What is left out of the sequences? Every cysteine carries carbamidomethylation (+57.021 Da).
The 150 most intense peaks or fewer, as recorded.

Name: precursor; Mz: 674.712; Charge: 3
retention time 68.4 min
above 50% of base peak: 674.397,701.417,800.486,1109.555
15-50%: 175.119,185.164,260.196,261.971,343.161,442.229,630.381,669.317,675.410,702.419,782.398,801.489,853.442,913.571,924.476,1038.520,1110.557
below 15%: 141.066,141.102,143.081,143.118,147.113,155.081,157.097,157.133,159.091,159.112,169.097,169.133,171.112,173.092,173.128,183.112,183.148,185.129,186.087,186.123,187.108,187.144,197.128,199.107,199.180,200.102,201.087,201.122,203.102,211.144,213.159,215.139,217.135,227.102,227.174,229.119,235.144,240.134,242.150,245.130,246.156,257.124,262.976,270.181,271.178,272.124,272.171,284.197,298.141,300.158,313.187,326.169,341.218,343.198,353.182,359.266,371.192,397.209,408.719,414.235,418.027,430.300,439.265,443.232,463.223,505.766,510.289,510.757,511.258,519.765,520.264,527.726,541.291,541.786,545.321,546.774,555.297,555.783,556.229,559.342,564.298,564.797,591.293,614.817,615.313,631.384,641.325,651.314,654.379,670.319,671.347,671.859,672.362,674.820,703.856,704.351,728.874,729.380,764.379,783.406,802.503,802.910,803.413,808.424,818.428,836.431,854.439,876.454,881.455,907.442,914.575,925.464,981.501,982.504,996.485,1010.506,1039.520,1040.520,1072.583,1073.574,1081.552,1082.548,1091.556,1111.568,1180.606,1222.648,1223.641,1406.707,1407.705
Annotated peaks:
147.113	y1
260.196	y2
359.266	y3
430.300	y4
559.342	y5
630.381	y6
701.417	y7
800.486	y8
913.571	y9
203.102	b2
556.229	b5
669.317	b6
782.398	b7
853.442	b8
924.476	b9
981.501	b10
1038.520	b11
519.765	b11++
1109.555	b12
1222.648	b13
651.314	b6-H2O
510.757	b11-H2O++
1091.556	b12-H2O
641.325	a6
143.081	internal-AA
143.118	internal-VA-CO
157.133	internal-IA-CO
171.112	internal-VA
173.092	internal-AE-CO
185.129	internal-IA
185.164	internal-IV-CO
186.087	internal-AGG
199.180	internal-LI-CO
200.102	internal-AAG
201.087	internal-AE
213.159	internal-IV
227.174	internal-LI
242.150	internal-GAI
257.124	internal-AAGG
272.124	internal-AAE
284.197	internal-AIV
313.187	internal-IAAG
341.218	internal-GAIV
343.161	internal-AAEA
371.192	internal-VAAE
511.258	b11-H2O++ M+1
520.264	b11++ M+1
631.384	y6 M+1
670.319	b6 M+1
702.419	y7 M+1
783.406	b7 M+1
801.489	y8 M+1
854.439	b8 M+1
914.575	y9 M+1
982.504	b10 M+1
1039.520	b11 M+1
1040.520	b11 M+2
1110.557	b12 M+1
1111.568	b12 M+2
1223.641	b13 M+1
Putative peptide: TTESHLIAAGGAIVAAEAVLK
Estimated probability: 99%
PTMs: none; Formula: C89H152N24O29; Bond coverage: 17 of 20; Neutral mass: 2021.114 Da; Stretches of unproven order: E3-H5

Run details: Taxon: Moorella thermoacetica ATCC 39073. The sample: strain: ATCC 39073; material: spores; treatment: sporulation at 55 °C; medium: meat liver agar; extract: total spore protein extract. Digestion enzyme: trypsin. Instrument = Exactive Plus; fragmentation = HCD.